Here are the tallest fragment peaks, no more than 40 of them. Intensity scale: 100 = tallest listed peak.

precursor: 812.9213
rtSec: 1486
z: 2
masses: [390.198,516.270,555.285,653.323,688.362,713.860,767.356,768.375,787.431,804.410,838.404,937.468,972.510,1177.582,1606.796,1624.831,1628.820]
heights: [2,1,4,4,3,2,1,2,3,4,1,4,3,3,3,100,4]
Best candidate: LSSDLHNAVVAQNEK
How sure: fairly high, 90%
Other candidates: none close
Formula: C68H113N21O25
Precursor error: +3.9 ppm
Residues the ladder does not order: L1-L5, N7-A8, V10-Q12, N13-K15
Peak labels:
ion	m/z
y3+	390.198
b5+	516.270
y10++	555.285
b6+	653.323
y6+	688.362
y7+	787.431
precursor-NH3++	804.410
b8+	838.404
b9+	937.468
y9+	972.510
precursor+	1624.831

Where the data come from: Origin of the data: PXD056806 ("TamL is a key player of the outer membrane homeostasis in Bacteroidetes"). Derived from Flavobacterium johnsoniae. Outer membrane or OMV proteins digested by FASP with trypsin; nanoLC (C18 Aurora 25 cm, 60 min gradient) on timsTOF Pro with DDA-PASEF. Conditions of this sample: medium: CYE medium. Cleavage enzyme: trypsin. Spectrometer: timsTOF Pro.